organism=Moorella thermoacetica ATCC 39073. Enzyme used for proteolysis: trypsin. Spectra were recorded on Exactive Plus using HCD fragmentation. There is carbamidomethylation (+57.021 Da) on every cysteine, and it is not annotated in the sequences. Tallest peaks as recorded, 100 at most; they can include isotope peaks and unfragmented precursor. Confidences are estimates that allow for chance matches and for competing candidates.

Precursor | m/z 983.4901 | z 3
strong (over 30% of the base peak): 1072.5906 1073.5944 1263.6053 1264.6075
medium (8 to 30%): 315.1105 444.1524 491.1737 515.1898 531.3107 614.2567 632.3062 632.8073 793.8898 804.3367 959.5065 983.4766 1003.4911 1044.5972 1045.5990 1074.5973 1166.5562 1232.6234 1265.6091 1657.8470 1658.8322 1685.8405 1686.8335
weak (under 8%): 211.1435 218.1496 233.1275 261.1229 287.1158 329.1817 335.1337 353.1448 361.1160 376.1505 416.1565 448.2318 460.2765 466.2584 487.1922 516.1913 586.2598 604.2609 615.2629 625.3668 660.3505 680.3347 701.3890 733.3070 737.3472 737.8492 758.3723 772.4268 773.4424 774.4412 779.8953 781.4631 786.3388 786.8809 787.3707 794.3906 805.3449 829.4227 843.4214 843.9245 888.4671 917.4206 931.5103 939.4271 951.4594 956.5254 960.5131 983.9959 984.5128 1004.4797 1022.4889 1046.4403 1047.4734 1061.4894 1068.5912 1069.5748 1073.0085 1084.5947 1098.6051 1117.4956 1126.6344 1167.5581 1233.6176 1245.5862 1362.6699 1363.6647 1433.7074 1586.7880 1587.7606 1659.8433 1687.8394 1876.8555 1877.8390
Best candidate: YQRPFGPLLPGCEAVPYDDLEALEAK (very strong)
PTMs: only the fixed ones
Elemental formula: C134H202N32O41S
Calculated monoisotopic mass: 2947.4426 Da
Backbone bonds with an ion: 14 of 25
Residues whose order the peaks leave open: Y1-R3, P4-L8, P10-E13, L23-E24, A25-K26
Labelled peaks: 211.1435 internal PL | 218.1496 y2 | 233.1275 internal PY-CO | 261.1229 internal PY | 315.1105 internal PGC | 329.1817 y3-H2O | 361.1160 internal CEA | 376.1505 internal PYD | 444.1524 internal PGCE | 448.2318 b3 | 460.2765 y4 | 491.1737 internal PYDD | 515.1898 internal PGCEA | 516.1913 internal PGCEA isotope | 531.3107 y5 | 604.2609 internal PYDDL | 614.2567 internal PGCEAV | 615.2629 internal PGCEAV isotope | 625.3668 internal PFGPLL | 632.3062 y11++ | 632.8073 y11++ isotope | 660.3505 y6 | 758.3723 b13++ | 773.4424 y7 | 774.4412 y7 isotope | 793.8898 b14++ | 794.3906 b14++ isotope | 843.4214 b15++ | 843.9245 b15++ isotope | 888.4671 y8 | 931.5103 a8 | 959.5065 b8 | 960.5131 b8 isotope | 1003.4911 y9 | 1022.4889 b18-NH3++ | 1044.5972 a9 | 1045.5990 a9 isotope | 1072.5906 b9 | 1073.5944 b9 isotope | 1074.5973 b9 2nd isotope | 1166.5562 y10 | 1167.5581 y10 isotope | 1245.5862 y11-H2O | 1263.6053 y11 | 1264.6075 y11 isotope | 1265.6091 y11 2nd isotope | 1362.6699 y12 | 1363.6647 y12 isotope | 1433.7074 y13 | 1586.7880 b14 | 1657.8470 a15 | 1685.8405 b15 | 1686.8335 b15 isotope | 1687.8394 b15 2nd isotope | 1876.8555 y17